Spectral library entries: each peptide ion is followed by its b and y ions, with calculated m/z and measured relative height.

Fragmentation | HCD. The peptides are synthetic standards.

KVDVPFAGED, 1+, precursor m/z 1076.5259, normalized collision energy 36
263.087 28 y_2
320.109 25 y_3
343.198 45 b_3
391.146 32 y_4
442.266 31 b_4
635.267 100 y_6

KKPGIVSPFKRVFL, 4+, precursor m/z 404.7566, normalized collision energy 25
129.102 6 b_2(2+)
132.102 7 y_1
257.197 1 b_2
262.681 2 b_5(2+)
279.170 2 y_2
312.216 2 b_6(2+)
331.721 2 y_5(2+)
331.868 3 y_8(3+)
355.732 3 b_7(2+)
364.890 4 y_9(3+)
402.585 2 y_10(3+)
404.258 3 b_8(2+)
405.255 100 y_6(2+)
413.596 1 b_11(3+)
453.782 31 y_7(2+)
453.943 6 y_12(3+)
495.642 2 b_13(3+)
496.641 9 y_13(3+)
497.298 49 y_8(2+)
524.355 3 b_5
534.340 5 y_4
546.832 36 y_9(2+)
603.374 2 y_10(2+)
631.885 2 y_11(2+)
662.435 6 y_5
809.503 2 y_6
906.556 1 y_7

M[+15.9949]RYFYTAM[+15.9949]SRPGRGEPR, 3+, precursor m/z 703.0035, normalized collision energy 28
175.119 5 y_1
272.172 100 y_2
304.144 4 b_2
458.236 3 y_4
462.760 3 y_8(2+)
506.276 4 y_9(2+)
768.411 9 y_7
825.387 4 b_13(2+)
853.898 8 b_14(2+)
902.433 7 y_15(2+)
918.419 27 b_15(2+)

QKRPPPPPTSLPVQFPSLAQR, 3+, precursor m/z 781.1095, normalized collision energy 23
175.119 4 y_1
336.195 4 y_6(2+)
374.215 3 y_3
409.730 2 y_7(2+)
413.262 3 b_3
473.759 2 y_8(2+)
500.290 5 b_9(2+)
543.806 24 b_10(2+)
571.819 76 y_10(2+)
574.331 3 y_5
600.348 69 b_11(2+)
628.362 9 y_11(2+)
648.875 10 b_12(2+)
671.383 47 y_6
698.409 20 b_13(2+)
762.438 20 b_14(2+)
818.452 31 y_7
819.454 9 y_15(2+)
835.972 27 b_15(2+)
946.510 27 y_8
965.033 2 y_18(2+)
999.573 3 b_9
1045.579 10 y_9
1086.605 6 b_10
1142.632 100 y_10
1199.690 40 b_11
1342.748 2 y_12
1443.795 2 y_13
1540.848 2 y_14

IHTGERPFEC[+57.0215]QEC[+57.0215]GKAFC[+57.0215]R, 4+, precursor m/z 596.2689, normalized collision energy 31
175.119 8 y_1
251.150 54 b_2
335.150 3 y_2
341.179 3 y_5(2+)
352.198 4 b_3
369.689 3 y_6(2+)
449.705 13 y_7(2+)
482.218 11 y_3
534.267 2 b_9(2+)
553.255 33 y_4
563.571 2 y_13(3+)
634.286 3 b_16(3+)
658.271 6 y_10(2+)
677.626 21 y_16(3+)
711.308 100 y_17(3+)
738.372 15 y_6
742.833 2 b_12(2+)
756.995 5 y_18(3+)
844.853 3 y_13(2+)
898.402 10 y_7

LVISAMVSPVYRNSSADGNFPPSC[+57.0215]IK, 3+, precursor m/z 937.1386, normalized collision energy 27
147.113 18 y_1
213.160 66 b_2
326.244 15 b_3
413.276 10 b_4
604.312 11 y_5
615.353 13 b_6
701.365 61 y_6
714.422 10 b_7
848.433 13 y_7
898.507 9 b_9
962.476 9 y_8
1004.981 60 y_18(2+)
1019.498 25 y_9
1048.497 100 y_19(2+)
1098.031 71 y_20(2+)
1163.551 81 y_21(2+)
1199.070 51 y_22(2+)
1242.586 91 y_23(2+)
1299.128 54 y_24(2+)
1379.626 10 y_13

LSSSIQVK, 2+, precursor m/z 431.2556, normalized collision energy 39
147.113 62 y_1
201.123 100 b_2
246.181 52 y_2
288.155 20 b_3
374.240 38 y_3
375.187 22 b_4
487.324 21 y_4
574.356 22 y_5
661.388 39 y_6
748.420 40 y_7

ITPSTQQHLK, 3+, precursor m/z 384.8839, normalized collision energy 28
147.113 19 y_1
215.139 36 b_2
260.197 14 y_2
327.190 1 y_5(2+)
377.714 7 y_6(2+)
397.256 15 y_3
421.230 20 y_7(2+)
469.756 100 y_8(2+)
520.280 10 y_9(2+)
525.314 9 y_4
653.373 11 y_5
754.421 35 y_6
841.453 66 y_7
893.448 1 b_8
938.505 1 y_8

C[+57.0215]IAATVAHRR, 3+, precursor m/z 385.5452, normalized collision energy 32
175.119 27 y_1
234.643 2 y_3(2+)
270.162 4 y_4(2+)
274.122 4 b_2
319.696 4 y_5(2+)
331.220 2 y_2
345.159 1 b_3
370.220 13 y_6(2+)
405.738 22 y_7(2+)
441.257 100 y_8(2+)
468.279 3 y_3
497.799 13 y_9(2+)
539.316 5 y_4
616.312 2 b_6
638.385 2 y_5
739.432 1 y_6
810.469 1 y_7

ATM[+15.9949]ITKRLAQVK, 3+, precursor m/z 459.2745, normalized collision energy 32
147.113 35 y_1
173.092 21 b_2
246.181 17 y_2
320.127 5 b_3
357.735 4 y_6(2+)
374.240 5 y_3
421.782 10 y_7(2+)
445.277 5 y_4
472.306 48 y_8(2+)
528.848 100 y_9(2+)
558.361 4 y_5
602.366 68 y_10(2+)
652.890 23 y_11(2+)
714.462 6 y_6
842.557 7 y_7
943.605 14 y_8
1056.689 4 y_9